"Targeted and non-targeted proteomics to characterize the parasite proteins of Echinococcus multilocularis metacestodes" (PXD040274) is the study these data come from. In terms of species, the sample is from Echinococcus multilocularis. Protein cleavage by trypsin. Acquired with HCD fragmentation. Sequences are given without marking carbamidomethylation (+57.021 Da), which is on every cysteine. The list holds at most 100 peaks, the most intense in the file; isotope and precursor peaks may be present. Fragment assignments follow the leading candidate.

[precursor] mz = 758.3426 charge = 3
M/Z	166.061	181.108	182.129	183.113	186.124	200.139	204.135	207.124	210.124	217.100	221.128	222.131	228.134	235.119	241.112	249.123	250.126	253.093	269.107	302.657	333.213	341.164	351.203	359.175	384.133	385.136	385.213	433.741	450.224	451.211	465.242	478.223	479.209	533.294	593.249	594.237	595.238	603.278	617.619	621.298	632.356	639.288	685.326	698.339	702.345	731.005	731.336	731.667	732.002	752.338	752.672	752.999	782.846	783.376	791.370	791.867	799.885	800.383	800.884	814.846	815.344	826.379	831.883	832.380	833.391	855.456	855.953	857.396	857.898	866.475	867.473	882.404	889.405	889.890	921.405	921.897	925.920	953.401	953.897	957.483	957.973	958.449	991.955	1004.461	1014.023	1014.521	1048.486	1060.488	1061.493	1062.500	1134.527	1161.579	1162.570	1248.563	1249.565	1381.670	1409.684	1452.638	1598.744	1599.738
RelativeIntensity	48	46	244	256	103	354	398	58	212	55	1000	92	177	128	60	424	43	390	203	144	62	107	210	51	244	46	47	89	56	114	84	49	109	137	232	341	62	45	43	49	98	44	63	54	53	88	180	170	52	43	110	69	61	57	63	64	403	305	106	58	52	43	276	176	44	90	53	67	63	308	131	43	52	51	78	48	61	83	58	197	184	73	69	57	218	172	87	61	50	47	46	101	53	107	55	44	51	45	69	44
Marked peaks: 204.14 y2 +GK, 351.20 y3 +F, 465.24 y4 +N, 685.33 y6 +GY, 1060.49 y9 +PFM, 831.88 y14 2+, 889.41 y15 2+ +D, 228.13 b2 +QV, 359.18 b3 +M, 186.12 y2-H2O, 799.89 y14-CH4SO 2+, 857.40 y15-CH4SO 2+, 210.12 b2-H2O, 341.16 b3-H2O, 478.22 b4-H2O, 479.21 b4-NH3, 593.25 b5-H2O, 594.24 b5-NH3, 814.85 b14-NH3 2+, 953.40 b16-NH3 2+, 200.14 a2, 752.34 precursor-H2O 3+, 752.67 precursor-NH3 3+, 384.13 int MHD, 603.28 int PM(+15.99)AMR, 385.14 int MHD isotope, 595.24 b5-NH3 isotope, 800.38 y14-CH4SO 2+ isotope, 800.88 y14-CH4SO 2+ 2nd isotope, 815.34 b14-NH3 2+ isotope, 832.38 y14 2+ isotope, 857.90 y15-CH4SO 2+ isotope, 953.90 b16-NH3 2+ isotope, 1061.49 y9 isotope, 1062.50 y9 2nd isotope
Assignment: QVMHDPM(+15.99)AMRPFMGYNFGK
Confidence in the match: tentative, 50%
Close rivals: QVMHDPMAM(+15.99)RPFMGYNFGK [tentative, 45%]
Positional isomers that this scan does not fully resolve.
Observed mass: 2272.006 Da